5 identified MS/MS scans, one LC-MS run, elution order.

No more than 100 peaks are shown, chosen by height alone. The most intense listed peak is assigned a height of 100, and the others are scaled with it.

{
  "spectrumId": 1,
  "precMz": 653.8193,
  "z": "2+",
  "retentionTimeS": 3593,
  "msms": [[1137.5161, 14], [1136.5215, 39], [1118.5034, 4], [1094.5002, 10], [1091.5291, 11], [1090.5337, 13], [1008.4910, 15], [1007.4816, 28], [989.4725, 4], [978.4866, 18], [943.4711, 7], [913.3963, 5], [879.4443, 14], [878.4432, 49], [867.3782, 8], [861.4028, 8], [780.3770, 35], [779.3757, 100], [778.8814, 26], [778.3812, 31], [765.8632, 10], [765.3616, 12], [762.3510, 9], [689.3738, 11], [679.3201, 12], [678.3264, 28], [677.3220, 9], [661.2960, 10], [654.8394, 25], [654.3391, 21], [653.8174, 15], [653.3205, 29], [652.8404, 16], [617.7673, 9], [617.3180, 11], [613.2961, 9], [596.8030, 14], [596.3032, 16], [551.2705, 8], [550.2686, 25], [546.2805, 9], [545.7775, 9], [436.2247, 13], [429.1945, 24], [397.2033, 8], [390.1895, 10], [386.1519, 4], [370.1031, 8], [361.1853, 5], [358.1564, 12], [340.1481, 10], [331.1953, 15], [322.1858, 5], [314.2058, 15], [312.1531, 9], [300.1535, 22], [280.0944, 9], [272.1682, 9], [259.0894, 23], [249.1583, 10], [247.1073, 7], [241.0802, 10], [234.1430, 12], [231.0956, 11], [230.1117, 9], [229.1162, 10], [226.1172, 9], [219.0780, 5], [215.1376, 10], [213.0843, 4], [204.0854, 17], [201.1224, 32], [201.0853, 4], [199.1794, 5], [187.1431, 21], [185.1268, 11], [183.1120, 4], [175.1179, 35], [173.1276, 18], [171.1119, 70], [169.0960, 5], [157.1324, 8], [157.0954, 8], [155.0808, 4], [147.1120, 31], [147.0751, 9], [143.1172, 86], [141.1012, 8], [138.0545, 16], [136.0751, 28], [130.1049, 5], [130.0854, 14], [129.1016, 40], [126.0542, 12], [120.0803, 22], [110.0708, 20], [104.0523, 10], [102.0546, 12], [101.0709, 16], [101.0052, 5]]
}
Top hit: AVEEVTQNNFR
Conf.: 99%
Intensity explained: 53%
From protein: Inter-alpha-trypsin inhibitor heavy chain H4 (ITIH4, Q14624)
Fragment assignments: 779.3757 is y6 | 143.1172 is a2 | 171.1119 is b2 | 878.4432 is y7 | 1136.5215 is y9 | 780.3770 is y6+i | 175.1179 is y1 | 201.1224 is int VT | 678.3264 is y5 | 1007.4816 is y8 | 550.2686 is y4 | 429.1945 is b4 | 259.0894 is int EE | 120.0803 is imm(F) | 300.1535 is b3 | 173.1276 is int VT-28 | 101.0709 is imm(Q) | 653.8174 is prec^2 | 1008.4910 is y8+i | 1137.5161 is y9+i | 879.4443 is y7+i | 436.2247 is y3 | 358.1564 is int VEE | 102.0546 is imm(E) | 231.0956 is int EE-28 | 229.1162 is int VE | 241.0802 is int EE-18 | 340.1481 is int VEE-18 | 661.2960 is y5-17 | 390.1895 is y6^2 | 230.1117 is int TQ | 762.3510 is y6-17 | 861.4028 is y7-17 | 551.2705 is y4+i | 322.1858 is y2 | 1118.5034 is y9-18 | 183.1120 is int VT-18 | 989.4725 is y8-18

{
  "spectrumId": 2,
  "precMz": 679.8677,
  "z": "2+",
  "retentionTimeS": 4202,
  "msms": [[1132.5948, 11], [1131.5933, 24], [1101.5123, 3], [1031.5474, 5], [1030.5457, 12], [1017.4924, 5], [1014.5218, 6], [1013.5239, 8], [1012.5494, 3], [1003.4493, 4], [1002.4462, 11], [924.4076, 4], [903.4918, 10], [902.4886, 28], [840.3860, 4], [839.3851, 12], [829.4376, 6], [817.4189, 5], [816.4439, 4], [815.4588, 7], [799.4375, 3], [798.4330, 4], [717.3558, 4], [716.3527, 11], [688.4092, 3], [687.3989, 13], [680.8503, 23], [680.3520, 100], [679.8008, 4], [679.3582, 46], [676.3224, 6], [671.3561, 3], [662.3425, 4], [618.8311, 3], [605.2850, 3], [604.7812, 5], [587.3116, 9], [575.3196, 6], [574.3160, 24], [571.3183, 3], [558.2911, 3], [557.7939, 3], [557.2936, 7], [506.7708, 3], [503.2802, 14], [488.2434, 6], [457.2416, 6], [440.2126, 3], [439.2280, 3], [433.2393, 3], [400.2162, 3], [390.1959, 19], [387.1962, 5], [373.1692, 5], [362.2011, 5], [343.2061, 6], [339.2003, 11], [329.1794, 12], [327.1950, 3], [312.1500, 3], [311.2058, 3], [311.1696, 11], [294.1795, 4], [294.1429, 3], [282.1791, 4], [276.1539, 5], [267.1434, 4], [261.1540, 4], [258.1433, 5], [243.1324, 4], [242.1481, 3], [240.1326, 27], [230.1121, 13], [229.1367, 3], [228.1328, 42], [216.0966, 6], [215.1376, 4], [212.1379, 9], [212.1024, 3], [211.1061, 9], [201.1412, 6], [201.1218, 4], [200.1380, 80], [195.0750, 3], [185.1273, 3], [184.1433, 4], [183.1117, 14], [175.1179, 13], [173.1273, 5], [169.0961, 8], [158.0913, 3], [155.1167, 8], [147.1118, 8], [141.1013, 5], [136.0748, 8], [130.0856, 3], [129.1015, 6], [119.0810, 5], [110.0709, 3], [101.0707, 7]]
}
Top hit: NLTQSQIALNEK
Conf.: 90%
Intensity explained: 49%
From protein: Eukaryotic translation initiation factor 3 subunit F (EIF3F, O00303)
Fragment assignments: 200.1380 is a2 | 228.1328 is b2 | 902.4886 is y8 | 1131.5933 is y10 | 574.3160 is y5 | 390.1959 is y3 | 503.2802 is y4 | 687.3989 is y6 | 230.1121 is int TQ | 329.1794 is b3 | 1030.5457 is y9 | 1132.5948 is y10+i | 311.1696 is b3-18 | 903.4918 is y8+i | 211.1061 is b2-17 | 1013.5239 is y9-17 | 147.1118 is y1 | 557.2936 is y5-17 | 101.0707 is imm(Q) | 815.4588 is y7 | 1014.5218 is y9-17+i | 129.1015 is y1-18 | 457.2416 is b4 | 216.0966 is int QS | 201.1412 is a2+i | 575.3196 is y5+i | 1031.5474 is y9+i | 258.1433 is y2-18 | 276.1539 is y2 | 373.1692 is y3-17 | 215.1376 is int LT | 798.4330 is y7-17 | 212.1024 is int TQ-18 | 229.1367 is b2+i | 799.4375 is y7-17+i | 671.3561 is prec-17^2 | 312.1500 is b3-17 | 242.1481 is int QI | 130.0856 is y1-17 | 185.1273 is int IA | 440.2126 is b4-17 | 439.2280 is b4-18 | 400.2162 is int SQIA | 506.7708 is y9-18^2

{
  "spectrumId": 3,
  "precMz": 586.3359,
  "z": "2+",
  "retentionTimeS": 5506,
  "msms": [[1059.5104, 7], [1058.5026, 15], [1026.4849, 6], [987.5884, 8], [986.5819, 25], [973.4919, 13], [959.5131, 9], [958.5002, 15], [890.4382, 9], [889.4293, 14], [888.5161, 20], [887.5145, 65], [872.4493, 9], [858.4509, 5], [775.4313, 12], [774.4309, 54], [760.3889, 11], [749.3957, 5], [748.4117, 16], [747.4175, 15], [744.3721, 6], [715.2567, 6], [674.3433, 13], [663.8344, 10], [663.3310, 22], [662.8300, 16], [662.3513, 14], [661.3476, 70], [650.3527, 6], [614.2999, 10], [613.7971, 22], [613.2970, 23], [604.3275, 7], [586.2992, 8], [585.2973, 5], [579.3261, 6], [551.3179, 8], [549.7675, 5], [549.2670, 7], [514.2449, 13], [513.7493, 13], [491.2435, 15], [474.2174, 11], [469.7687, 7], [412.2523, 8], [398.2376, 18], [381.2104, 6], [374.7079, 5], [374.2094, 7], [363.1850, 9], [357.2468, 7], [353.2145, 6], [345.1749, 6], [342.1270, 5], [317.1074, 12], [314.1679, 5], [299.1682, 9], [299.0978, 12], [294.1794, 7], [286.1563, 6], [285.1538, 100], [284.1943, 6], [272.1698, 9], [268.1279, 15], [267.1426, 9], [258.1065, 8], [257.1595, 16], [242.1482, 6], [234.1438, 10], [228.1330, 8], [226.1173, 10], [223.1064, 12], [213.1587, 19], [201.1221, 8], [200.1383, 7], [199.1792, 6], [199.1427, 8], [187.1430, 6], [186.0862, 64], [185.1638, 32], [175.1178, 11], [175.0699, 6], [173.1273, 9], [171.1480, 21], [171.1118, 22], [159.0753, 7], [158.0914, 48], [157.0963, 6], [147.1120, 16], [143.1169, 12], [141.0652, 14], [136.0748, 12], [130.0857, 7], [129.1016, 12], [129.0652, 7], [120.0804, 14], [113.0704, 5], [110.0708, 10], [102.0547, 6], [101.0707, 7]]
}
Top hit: NAVLLGIQESK
Conf.: 99%
Intensity explained: 56%
From protein: Small ribosomal subunit protein bS1m (MRPS28, Q9Y2Q9)
Fragment assignments: 285.1538 is b3 | 661.3476 is y6 | 887.5145 is y8 | 186.0862 is b2 | 774.4309 is y7 | 158.0914 is a2 | 185.1638 is int VL-28 | 986.5819 is y9 | 171.1118 is int AV | 888.5161 is y8+i | 213.1587 is int VL | 398.2376 is b4 | 147.1120 is y1 | 257.1595 is a3 | 268.1279 is b3-17 | 491.2435 is y4 | 662.3513 is y6+i | 143.1169 is int AV-28 | 129.1016 is y1-18 | 775.4313 is y7+i | 474.2174 is y4-17 | 234.1438 is y2 | 363.1850 is y3 | 267.1426 is b3-18 | 299.1682 is int GIQ | 987.5884 is y9+i | 258.1065 is int QE | 551.3179 is b6-17 | 412.2523 is int LGIQ | 604.3275 is y5 | 130.0857 is y1-17 | 101.0707 is imm(Q) | 345.1749 is y3-18 | 381.2104 is b4-17 | 284.1943 is int AVL | 102.0547 is imm(E) | 286.1563 is b3+i | 242.1482 is int IQ

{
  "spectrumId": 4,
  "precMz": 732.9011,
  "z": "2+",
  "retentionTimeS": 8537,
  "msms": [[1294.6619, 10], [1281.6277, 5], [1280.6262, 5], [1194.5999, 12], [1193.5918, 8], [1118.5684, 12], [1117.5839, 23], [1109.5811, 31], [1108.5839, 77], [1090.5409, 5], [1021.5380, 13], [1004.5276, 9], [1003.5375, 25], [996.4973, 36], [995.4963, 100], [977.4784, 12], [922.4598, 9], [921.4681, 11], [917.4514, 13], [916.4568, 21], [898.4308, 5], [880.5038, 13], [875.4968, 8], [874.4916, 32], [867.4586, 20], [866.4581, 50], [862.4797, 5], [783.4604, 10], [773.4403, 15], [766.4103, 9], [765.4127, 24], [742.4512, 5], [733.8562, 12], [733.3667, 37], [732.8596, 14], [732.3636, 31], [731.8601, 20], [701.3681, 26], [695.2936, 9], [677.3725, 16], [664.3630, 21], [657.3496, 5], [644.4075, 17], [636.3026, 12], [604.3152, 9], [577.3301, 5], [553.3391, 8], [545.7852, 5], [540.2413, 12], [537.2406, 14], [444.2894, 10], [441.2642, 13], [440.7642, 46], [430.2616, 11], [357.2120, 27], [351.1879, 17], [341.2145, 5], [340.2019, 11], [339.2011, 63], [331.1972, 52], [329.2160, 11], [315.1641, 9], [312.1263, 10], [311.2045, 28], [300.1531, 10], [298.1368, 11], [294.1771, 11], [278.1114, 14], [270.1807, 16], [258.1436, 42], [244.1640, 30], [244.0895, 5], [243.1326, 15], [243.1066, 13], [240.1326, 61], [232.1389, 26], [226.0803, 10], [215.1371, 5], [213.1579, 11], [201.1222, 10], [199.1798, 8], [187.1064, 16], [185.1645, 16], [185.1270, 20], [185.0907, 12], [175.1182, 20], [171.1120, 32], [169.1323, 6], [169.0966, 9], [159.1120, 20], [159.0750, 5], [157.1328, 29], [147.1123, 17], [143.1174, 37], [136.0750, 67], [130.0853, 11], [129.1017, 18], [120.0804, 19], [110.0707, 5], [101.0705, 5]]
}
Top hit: GLSVIETTSFVSPK
Conf.: 90%
Intensity explained: 50%
From protein: Hydroxymethylglutaryl-CoA lyase, mitochondrial (HMGCL, P35914)
Fragment assignments: 995.4963 is y9 | 1108.5839 is y10 | 339.2011 is b4-18 | 240.1326 is b3-18 | 331.1972 is y3 | 866.4581 is y8 | 258.1436 is b3 | 143.1174 is a2 | 996.4973 is y9+i | 171.1120 is b2 | 1109.5811 is y10+i | 244.1640 is y2 | 357.2120 is b4 | 765.4127 is y7 | 664.3630 is y6 | 159.1120 is int SV-28 | 867.4586 is y8+i | 120.0804 is imm(F) | 129.1017 is y1-18 | 147.1123 is y1 | 185.1645 is int VI-28 | 187.1064 is int SV | 243.1326 is int IE | 185.0907 is int SP | 130.0853 is y1-17 | 329.2160 is a4 | 340.2019 is b4-18+i | 430.2616 is y4 | 213.1579 is int VI | 201.1222 is int LS | 766.4103 is y7+i | 169.0966 is int SV-18 | 577.3301 is y5 | 545.7852 is y10-18^2 | 215.1371 is int IE-28

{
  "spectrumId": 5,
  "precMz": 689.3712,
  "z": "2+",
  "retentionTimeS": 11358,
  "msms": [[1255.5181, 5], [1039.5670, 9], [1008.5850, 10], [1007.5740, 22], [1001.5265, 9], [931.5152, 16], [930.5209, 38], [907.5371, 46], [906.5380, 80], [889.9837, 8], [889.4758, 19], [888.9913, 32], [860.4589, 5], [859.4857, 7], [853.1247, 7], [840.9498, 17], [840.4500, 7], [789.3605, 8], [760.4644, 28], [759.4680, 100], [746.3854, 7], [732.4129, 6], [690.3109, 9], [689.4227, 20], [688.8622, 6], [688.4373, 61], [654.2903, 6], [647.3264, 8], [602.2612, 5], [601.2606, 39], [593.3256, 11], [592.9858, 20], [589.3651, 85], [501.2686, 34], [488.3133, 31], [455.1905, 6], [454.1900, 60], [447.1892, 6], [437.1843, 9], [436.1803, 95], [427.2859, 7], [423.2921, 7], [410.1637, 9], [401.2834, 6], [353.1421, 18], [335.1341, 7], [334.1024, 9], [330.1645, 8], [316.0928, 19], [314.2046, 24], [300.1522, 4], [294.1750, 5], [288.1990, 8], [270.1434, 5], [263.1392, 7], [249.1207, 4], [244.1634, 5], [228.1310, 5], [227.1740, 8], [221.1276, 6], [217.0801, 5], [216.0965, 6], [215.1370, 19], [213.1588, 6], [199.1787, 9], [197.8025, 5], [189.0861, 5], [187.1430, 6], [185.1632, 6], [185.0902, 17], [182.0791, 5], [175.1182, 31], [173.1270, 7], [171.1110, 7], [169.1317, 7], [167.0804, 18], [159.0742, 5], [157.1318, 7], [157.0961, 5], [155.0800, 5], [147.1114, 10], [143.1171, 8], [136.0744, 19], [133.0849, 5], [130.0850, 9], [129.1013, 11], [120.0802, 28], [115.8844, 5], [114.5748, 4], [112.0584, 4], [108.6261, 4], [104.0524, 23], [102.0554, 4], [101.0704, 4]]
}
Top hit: [Gln->pyro-Glu]-QGTTTFAVTSILR
Conf.: 99%
Intensity explained: 46%
From protein: Immunoglobulin heavy constant alpha 1 (IGHA1, P01876)
Fragment assignments: 759.4680 is y7 | 589.3651 is y5 | 906.5380 is y8 | 454.1900 is b5-18 | 907.5371 is y8+i | 601.2606 is b6-18 | 175.1182 is y1 | 488.3133 is y4 | 760.4644 is y7+i | 120.0802 is imm(F) | 314.2046 is int SIL | 1007.5740 is y9 | 353.1421 is b4-18 | 1008.5850 is y9+i | 199.1787 is int IL-28 | 288.1990 is y2 | 789.3605 is b8 | 143.1171 is int AV-28 | 227.1740 is int IL | 171.1110 is int AV | 401.2834 is y3 | 221.1276 is int TF-28 | 455.1905 is b5-18+i | 602.2612 is b6-18+i | 189.0861 is int TS | 159.0742 is int GT | 101.0704 is imm(Q) | 249.1207 is int TF

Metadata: The specimen is from Homo sapiens. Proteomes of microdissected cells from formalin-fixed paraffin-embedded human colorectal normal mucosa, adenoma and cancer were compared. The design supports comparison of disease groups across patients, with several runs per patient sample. Conditions of this sample: material: colorectal tissue, microdissected cells (FFPE); clinical group: adenoma. The fragments were produced by HCD.